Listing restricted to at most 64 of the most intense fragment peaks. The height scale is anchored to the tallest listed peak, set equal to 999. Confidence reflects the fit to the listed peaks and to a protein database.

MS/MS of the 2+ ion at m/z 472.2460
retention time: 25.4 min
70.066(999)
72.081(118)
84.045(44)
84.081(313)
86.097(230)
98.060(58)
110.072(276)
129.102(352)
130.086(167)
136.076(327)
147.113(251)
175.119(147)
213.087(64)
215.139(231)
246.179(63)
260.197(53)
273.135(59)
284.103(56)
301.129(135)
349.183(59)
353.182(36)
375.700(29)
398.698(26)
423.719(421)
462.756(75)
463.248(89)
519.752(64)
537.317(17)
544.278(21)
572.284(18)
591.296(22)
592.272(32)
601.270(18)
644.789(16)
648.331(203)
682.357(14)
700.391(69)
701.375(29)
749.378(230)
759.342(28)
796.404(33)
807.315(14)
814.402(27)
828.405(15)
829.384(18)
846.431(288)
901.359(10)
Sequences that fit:
1. PPTGLESSR | near certain
Molecular formula: C39H66N12O15; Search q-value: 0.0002; Protein match: Transcription initiation factor TFIID subunit 2 (Taf2, B9EJX5); Position in protein: 2-10; Species: Mus musculus
Explained peaks:
70.066(999) [imm(P)]
72.081(118) [none]
84.045(44) [imm(E-H2O)]
84.081(313) [none]
86.097(230) [imm(L/I)]
98.060(58) [none]
110.072(276) [none]
129.102(352) [none]
130.086(167) [none]
136.076(327) [none]
147.113(251) [none]
175.119(147) [y1]
213.087(64) [none]
215.139(231) [none]
246.179(63) [none]
260.197(53) [none]
273.135(59) [none]
284.103(56) [none]
301.129(135) [none]
349.183(59) [y3]
353.182(36) [b4]
375.700(29) [none]
398.698(26) [none]
423.719(421) [y8++]
462.756(75) [none]
463.248(89) [none]
519.752(64) [none]
537.317(17) [none]
544.278(21) [none]
572.284(18) [none]
591.296(22) [none]
592.272(32) [none]
601.270(18) [none]
644.789(16) [none]
648.331(203) [y6]
682.357(14) [none]
700.391(69) [none]
701.375(29) [none]
749.378(230) [y7]
759.342(28) [none]
796.404(33) [none]
807.315(14) [none]
814.402(27) [none]
828.405(15) [none]
829.384(18) [none]
846.431(288) [y8]
901.359(10) [none]

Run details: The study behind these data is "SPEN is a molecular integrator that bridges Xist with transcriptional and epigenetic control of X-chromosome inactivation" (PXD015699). The sample under study is from Mus musculus. The sample: material: nuclear extract; extract: GFP-trap immunoprecipitate. Proteolysis was carried out with trypsin. Fragmentation: HCD; instrument: Q Exactive HF-X.